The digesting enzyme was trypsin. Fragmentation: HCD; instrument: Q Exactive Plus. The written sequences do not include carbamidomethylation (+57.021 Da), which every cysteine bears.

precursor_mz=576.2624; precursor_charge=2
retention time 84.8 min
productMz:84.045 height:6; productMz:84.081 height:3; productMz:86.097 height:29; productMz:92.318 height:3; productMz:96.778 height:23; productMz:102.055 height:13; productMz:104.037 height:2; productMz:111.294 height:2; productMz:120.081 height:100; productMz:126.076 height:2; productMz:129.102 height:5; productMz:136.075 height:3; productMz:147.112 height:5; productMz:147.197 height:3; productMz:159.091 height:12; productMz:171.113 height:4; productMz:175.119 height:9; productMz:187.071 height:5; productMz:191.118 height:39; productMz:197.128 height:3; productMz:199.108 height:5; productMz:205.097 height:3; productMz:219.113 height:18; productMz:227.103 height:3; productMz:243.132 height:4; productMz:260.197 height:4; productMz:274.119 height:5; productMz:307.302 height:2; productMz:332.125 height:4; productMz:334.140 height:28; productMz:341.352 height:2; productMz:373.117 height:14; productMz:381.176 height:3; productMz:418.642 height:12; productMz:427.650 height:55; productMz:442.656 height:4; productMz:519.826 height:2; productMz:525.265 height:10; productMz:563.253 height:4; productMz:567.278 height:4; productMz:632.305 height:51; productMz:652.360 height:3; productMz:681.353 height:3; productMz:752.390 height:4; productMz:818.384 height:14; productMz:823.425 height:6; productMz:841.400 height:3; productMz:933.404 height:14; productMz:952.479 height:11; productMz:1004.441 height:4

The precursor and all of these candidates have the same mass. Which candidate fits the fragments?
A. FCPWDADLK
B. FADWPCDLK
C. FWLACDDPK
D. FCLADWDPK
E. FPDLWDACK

It is B, FADWPCDLK.

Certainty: 0.99
Fragment annotation:
84.081 immonium K-NH3
86.097 immonium L/I
120.081 immonium F
129.102 y1-H2O
147.112 y1
159.091 immonium W
187.071 int. AD
191.118 a2
219.113 b2
260.197 y2
334.140 b3
373.117 int. PCD
632.305 y5
818.384 y6
933.404 y7
1004.441 y8